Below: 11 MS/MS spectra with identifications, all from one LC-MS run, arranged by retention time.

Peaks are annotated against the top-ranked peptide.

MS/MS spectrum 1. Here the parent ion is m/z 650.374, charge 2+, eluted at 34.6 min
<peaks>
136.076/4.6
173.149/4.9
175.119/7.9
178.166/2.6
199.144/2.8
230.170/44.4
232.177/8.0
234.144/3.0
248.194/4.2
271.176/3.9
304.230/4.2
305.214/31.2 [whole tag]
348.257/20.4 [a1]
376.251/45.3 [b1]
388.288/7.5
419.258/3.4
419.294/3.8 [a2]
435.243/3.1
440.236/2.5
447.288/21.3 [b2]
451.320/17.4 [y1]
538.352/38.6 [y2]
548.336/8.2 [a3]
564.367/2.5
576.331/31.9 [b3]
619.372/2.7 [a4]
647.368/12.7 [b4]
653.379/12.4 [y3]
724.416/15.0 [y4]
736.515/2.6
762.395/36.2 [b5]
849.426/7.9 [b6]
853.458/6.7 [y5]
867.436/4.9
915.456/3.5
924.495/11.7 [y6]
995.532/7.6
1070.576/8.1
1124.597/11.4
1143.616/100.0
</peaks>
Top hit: [TMTpro]-AAEADSK[TMTpro]
Confidence: 99%

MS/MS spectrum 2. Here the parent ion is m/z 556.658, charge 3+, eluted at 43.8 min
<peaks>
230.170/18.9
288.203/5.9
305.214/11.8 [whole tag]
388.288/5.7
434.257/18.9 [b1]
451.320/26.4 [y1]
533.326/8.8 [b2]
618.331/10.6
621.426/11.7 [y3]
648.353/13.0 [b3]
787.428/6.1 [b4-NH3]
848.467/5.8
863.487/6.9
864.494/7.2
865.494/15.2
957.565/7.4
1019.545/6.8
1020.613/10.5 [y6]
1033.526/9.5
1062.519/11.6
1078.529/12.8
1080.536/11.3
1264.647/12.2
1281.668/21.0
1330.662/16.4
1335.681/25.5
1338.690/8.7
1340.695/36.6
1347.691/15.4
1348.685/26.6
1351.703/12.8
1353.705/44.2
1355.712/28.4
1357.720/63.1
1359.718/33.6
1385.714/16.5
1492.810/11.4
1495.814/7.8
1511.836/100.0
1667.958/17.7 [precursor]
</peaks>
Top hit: [TMTpro]-EVDRNEGLK[TMTpro]
Confidence: 90%

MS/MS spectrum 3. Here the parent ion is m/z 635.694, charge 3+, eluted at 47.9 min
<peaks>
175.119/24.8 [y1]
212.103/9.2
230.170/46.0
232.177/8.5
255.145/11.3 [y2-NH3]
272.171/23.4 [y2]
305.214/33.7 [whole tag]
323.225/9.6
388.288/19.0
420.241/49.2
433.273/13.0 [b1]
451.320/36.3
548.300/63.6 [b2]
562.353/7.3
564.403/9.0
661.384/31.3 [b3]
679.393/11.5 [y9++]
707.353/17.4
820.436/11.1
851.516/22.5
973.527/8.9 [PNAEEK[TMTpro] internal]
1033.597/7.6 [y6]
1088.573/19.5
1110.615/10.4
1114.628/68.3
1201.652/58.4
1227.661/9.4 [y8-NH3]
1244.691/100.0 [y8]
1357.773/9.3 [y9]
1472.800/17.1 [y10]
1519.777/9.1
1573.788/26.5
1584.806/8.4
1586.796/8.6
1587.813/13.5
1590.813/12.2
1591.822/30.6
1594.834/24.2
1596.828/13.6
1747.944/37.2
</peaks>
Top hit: [TMTpro]-QDLPNAEEK[TMTpro]PR
Confidence: 99%

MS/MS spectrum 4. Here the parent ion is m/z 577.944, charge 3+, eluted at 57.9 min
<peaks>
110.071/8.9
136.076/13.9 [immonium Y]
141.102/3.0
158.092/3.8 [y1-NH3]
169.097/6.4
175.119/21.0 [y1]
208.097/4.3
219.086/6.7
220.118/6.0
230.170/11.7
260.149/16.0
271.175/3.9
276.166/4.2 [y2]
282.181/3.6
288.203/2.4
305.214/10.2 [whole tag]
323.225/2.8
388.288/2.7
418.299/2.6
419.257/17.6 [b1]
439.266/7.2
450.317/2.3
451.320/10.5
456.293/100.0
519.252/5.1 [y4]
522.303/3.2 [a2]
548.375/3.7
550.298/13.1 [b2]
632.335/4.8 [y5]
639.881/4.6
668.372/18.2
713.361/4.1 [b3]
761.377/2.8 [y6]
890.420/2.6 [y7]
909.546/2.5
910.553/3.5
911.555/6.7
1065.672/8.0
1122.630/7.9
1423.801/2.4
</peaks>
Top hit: [TMTpro]-NMYEEEINETR
Confidence: 99%

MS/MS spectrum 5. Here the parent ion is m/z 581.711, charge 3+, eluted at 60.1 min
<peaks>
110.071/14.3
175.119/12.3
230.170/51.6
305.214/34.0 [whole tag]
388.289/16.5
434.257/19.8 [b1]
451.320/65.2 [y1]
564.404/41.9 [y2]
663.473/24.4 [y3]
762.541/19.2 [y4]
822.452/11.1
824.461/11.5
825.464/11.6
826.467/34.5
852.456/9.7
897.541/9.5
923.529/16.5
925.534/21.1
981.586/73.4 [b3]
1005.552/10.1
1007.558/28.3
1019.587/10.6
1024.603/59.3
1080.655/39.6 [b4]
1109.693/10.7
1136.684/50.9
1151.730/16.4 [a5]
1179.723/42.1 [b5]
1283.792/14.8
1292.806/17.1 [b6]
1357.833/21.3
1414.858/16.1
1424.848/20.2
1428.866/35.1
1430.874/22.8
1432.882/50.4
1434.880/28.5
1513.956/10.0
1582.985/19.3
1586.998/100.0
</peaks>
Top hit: [TMTpro]-EK[TMTpro]DVVIK[TMTpro]
Confidence: 99%

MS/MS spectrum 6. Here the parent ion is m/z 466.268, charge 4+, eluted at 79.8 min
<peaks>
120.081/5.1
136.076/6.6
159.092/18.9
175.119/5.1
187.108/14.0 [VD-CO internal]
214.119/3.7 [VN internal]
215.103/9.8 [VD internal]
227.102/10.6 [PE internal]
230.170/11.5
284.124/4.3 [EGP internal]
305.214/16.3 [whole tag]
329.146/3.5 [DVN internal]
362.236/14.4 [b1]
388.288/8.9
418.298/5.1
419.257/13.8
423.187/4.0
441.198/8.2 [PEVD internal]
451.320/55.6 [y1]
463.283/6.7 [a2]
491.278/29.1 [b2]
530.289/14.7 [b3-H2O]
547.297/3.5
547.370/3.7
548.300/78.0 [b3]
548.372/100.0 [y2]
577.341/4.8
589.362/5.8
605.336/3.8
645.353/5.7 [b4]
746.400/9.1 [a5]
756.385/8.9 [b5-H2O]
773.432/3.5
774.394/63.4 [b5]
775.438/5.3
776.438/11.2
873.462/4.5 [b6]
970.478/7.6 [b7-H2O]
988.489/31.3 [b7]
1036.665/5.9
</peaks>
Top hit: [TMTpro]-GEGPEVDVNLPK[TMTpro]
Confidence: 99%

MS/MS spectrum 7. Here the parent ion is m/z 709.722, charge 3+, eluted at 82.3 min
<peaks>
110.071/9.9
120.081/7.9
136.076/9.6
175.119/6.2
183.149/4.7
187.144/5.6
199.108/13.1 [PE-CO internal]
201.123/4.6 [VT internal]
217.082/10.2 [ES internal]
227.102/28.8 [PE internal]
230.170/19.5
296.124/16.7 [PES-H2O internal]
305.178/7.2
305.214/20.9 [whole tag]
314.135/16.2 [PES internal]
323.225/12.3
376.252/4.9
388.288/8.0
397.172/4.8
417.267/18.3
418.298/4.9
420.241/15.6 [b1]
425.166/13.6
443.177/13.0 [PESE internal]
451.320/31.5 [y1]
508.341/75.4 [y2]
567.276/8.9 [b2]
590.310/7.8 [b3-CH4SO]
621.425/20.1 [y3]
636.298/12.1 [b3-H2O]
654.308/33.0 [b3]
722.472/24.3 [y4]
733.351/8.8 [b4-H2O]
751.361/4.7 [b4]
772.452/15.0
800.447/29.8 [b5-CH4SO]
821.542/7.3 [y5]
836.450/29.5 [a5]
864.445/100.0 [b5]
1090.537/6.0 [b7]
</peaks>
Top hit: [TMTpro]-DM[Oxidation]SPLPESEVTLGK[TMTpro]
Confidence: 99%

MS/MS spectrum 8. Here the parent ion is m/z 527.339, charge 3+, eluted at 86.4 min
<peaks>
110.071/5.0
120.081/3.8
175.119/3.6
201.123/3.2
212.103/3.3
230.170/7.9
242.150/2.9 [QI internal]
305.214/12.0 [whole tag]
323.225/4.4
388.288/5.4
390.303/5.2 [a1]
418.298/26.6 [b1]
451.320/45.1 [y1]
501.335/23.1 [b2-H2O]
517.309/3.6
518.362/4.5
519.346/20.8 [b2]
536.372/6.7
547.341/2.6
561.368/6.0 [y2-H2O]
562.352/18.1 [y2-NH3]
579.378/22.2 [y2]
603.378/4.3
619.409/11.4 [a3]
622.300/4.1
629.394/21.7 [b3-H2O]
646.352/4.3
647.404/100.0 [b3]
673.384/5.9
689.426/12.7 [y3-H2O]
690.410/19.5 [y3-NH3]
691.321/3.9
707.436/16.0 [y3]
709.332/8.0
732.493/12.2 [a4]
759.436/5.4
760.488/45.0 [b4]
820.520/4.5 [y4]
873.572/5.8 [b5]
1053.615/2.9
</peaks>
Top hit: [TMTpro]-LTQIIQQK[TMTpro]
Confidence: 99%

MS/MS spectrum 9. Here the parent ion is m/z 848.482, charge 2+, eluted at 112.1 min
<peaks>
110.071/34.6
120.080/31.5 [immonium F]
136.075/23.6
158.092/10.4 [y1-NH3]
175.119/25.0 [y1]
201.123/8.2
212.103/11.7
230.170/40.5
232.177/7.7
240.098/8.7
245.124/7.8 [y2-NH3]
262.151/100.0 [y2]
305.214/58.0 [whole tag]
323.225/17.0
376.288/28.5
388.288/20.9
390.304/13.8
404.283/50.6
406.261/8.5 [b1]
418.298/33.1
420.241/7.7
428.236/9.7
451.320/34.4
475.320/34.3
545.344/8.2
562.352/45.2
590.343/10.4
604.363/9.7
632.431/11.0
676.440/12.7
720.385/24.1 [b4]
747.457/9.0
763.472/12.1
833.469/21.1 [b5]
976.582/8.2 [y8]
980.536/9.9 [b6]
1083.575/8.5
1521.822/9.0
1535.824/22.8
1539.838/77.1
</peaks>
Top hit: [TMTpro]-TQGELFLLLDSR
Confidence: 99%

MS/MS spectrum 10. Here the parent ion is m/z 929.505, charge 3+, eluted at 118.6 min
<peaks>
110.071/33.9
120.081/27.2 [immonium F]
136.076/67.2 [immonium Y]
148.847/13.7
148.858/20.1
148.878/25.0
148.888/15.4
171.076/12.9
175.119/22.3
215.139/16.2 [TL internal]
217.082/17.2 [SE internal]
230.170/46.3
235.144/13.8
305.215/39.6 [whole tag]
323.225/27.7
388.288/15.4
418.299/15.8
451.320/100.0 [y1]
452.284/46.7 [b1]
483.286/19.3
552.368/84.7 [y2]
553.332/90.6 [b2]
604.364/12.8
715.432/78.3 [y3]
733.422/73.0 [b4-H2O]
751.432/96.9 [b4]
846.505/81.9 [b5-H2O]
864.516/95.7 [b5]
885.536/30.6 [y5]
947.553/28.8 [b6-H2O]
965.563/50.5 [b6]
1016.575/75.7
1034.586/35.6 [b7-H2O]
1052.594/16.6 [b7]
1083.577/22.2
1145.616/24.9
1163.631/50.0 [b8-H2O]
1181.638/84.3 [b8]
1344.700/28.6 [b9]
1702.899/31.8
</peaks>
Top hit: [TMTpro]-FTPTLTSEYVELTDGLYTK[TMTpro]
Confidence: 99%

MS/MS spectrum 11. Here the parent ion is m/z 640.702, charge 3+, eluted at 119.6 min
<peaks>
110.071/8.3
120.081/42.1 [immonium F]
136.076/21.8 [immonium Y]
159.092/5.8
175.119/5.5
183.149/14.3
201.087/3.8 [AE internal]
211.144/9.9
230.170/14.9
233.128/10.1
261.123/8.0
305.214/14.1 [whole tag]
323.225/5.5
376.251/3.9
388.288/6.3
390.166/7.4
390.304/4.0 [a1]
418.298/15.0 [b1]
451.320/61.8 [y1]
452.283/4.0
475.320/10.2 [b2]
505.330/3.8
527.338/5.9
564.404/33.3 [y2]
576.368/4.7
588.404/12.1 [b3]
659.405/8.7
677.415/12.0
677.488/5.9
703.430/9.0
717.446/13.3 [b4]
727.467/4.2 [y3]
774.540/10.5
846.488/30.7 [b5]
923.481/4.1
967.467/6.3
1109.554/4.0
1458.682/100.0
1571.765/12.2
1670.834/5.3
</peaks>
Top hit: [TMTpro]-IGIEEFAEYLK[TMTpro]
Confidence: 99%

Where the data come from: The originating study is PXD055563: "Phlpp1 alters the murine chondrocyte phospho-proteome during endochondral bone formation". The sample originates from Mus musculus. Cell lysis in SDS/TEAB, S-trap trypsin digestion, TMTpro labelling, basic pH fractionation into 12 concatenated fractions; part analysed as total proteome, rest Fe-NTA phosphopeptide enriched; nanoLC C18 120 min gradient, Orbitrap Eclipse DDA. Sample details: material: chondrocytes; extract: total protein (unenriched); fraction: 08. Proteins were subjected to digestion with trypsin.